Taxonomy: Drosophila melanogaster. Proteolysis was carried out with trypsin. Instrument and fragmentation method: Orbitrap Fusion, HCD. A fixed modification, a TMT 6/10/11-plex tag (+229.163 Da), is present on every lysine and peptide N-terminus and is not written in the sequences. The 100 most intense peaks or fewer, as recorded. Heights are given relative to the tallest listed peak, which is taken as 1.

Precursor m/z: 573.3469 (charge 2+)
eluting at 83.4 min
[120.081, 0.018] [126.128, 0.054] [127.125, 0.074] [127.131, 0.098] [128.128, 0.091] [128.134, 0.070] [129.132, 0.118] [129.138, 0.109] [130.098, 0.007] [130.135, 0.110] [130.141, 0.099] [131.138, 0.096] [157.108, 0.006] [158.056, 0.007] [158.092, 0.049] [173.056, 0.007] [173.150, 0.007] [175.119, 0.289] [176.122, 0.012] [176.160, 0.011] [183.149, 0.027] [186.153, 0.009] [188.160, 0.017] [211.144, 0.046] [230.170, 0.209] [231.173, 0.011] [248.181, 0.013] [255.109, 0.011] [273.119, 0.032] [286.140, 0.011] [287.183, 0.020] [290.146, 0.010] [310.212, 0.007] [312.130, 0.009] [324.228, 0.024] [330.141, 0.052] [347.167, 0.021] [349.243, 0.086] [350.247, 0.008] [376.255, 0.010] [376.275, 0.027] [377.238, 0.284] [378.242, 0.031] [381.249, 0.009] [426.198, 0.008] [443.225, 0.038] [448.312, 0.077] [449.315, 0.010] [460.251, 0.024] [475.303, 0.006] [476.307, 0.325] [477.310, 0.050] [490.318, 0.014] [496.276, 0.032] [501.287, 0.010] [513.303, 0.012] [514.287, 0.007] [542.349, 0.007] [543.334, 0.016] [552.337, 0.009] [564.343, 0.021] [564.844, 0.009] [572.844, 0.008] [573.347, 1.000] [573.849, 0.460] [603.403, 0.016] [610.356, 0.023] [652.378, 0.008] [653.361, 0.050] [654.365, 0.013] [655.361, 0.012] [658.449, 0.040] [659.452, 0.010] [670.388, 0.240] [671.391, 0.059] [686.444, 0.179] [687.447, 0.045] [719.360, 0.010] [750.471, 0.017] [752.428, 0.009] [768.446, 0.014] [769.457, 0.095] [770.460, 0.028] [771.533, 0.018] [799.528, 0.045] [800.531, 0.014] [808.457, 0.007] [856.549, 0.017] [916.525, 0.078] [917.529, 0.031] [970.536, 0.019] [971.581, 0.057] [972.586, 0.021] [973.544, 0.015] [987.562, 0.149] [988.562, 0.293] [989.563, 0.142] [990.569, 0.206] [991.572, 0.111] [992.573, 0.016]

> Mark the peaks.
120.081 -> F immonium, 126.128 -> reporter ion, 127.125 -> reporter ion, 127.131 -> reporter ion, 128.128 -> reporter ion, 128.134 -> reporter ion, 129.132 -> reporter ion, 129.138 -> reporter ion, 130.135 -> reporter ion, 130.141 -> reporter ion, 131.138 -> reporter ion, 157.108 -> y1-18, 158.092 -> y1-17, 173.056 -> int(GD), 175.119 -> y1, 176.122 -> y1+i, 183.149 -> int(PL-28), 211.144 -> int(PL), 230.170 -> whole tag, 231.173 -> whole tag+i, 273.119 -> y2-17, 286.140 -> int(LGD), 290.146 -> y2, 310.212 -> int(VPL), 324.228 -> int(PLL), 330.141 -> y3-17, 347.167 -> y3, 349.243 -> a1, 350.247 -> a1+i, 377.238 -> b1, 378.242 -> b1+i, 381.249 -> int(PLLG), 443.225 -> y4-17, 448.312 -> a2, 449.315 -> a2+i, 460.251 -> y4, 476.307 -> b2, 477.310 -> b2+i, 496.276 -> int(PLLGD), 564.343 -> prec-18^2, 564.844 -> prec-18^2+i, 573.347 -> prec^2, 573.849 -> prec^2+i, 652.378 -> y6-18, 653.361 -> y6-17, 654.365 -> y6-17+i, 658.449 -> a4, 659.452 -> a4+i, 670.388 -> y6, 671.391 -> y6+i, 686.444 -> b4, 687.447 -> b4+i, 752.428 -> y7-17, 769.457 -> y7, 770.460 -> y7+i, 771.533 -> a5, 799.528 -> b5, 800.531 -> b5+i, 856.549 -> b6, 971.581 -> b7, 972.586 -> b7+i

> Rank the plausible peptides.
1. FVPLLGDR (0.99)

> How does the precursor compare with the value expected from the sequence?
By calculation the m/z is 573.3476, which means an error of -1.3 ppm.